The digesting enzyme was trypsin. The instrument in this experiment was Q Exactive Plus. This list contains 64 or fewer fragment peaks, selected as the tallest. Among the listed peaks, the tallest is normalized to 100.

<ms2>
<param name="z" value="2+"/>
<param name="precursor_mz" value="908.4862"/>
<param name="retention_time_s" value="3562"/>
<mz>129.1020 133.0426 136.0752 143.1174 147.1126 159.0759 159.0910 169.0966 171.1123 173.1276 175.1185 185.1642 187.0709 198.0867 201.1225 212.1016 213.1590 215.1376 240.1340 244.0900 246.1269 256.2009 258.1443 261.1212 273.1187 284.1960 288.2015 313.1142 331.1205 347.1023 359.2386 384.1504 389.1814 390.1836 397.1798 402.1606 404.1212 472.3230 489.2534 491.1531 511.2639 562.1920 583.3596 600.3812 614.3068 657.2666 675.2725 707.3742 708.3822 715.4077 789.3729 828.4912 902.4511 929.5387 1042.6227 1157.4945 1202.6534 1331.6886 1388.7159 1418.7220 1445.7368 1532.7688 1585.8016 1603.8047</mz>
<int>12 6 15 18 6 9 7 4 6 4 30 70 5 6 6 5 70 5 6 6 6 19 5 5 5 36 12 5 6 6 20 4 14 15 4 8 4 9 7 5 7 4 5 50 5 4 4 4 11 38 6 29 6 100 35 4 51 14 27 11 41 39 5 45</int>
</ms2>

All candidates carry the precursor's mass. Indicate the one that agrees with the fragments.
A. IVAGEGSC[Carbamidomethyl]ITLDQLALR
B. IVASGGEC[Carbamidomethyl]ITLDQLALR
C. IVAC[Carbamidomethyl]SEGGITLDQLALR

IVASGGEC[Carbamidomethyl]ITLDQLALR, labeled B.

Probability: 0.99
Ions assigned: 929.5387 y8; 213.1590 b2; 185.1642 a2; 1202.6534 y10; 600.3812 y5; 1603.8047 y15; 1445.7368 y13; 1532.7688 y14; 715.4077 y6; 284.1960 b3; 1042.6227 y9; 175.1185 y1; 828.4912 y7; 1388.7159 y12; 359.2386 y3; 256.2009 a3; 143.1174 VA-CO internal; 1331.6886 y11; 288.2015 y2; 472.3230 y4; 159.0759 AS internal; 244.0900 DQ internal; 240.1340 VAS-H2O internal; 347.1023 GEC[Carbamidomethyl] internal; 171.1123 VA internal; 133.0426 immonium C(cam); 187.0709 GE internal; 273.1187 ASGG internal; 583.3596 y5-NH3; 258.1443 VAS internal; 215.1376 IT internal; 614.3068 b7; 1585.8016 y15-H2O; 404.1212 GGEC[Carbamidomethyl] internal